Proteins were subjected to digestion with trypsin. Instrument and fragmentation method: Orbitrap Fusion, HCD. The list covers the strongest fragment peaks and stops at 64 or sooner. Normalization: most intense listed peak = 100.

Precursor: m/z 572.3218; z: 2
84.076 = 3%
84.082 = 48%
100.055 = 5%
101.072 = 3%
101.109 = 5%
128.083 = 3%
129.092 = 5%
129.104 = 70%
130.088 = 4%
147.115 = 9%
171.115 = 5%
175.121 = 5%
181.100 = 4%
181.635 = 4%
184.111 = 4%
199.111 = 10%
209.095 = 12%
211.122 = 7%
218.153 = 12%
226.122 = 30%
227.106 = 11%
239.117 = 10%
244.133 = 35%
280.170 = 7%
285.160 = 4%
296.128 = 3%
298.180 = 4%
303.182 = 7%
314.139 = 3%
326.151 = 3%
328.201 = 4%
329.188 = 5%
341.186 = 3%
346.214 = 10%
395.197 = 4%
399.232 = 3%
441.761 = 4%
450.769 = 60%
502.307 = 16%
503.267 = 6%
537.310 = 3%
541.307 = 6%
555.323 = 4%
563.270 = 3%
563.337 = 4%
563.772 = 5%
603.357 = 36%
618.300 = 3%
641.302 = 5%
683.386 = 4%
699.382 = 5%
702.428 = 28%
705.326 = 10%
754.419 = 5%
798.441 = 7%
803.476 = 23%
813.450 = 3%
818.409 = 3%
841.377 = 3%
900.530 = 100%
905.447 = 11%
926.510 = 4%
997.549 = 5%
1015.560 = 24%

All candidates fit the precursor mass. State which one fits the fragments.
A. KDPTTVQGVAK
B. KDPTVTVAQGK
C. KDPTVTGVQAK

Candidate C: KDPTVTGVQAK. Matching the b and y ions to the spectrum gives 12 for A, 12 for B and 15 for C.

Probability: 0.99
Identified fragments: 147.115: y1, 218.153: y2, 346.214: y3, 502.307: y5, 603.357: y6, 702.428: y7, 803.476: y8, 900.530: y9, 450.769: y9 2+, 1015.560: y10, 244.133: b2, 341.186: b3, 541.307: b5, 699.382: b7, 926.510: b9, 997.549: b10, 129.104: y1-H2O, 130.088: y1-NH3, 328.201: y3-H2O, 329.188: y3-NH3, 441.761: y9-H2O 2+, 226.122: b2-H2O, 227.106: b2-NH3, 101.109: a1, 171.115: internal PT-CO, 181.100: internal PT-H2O, 199.111: internal PT, 280.170: internal PTV-H2O, 285.160: internal GVQ, 296.128: internal DPT-H2O, 298.180: internal PTV, 314.139: internal DPT, 399.232: internal PTVT, 555.323: internal PTVTGV, 84.082: imm K-NH3, 101.072: imm Q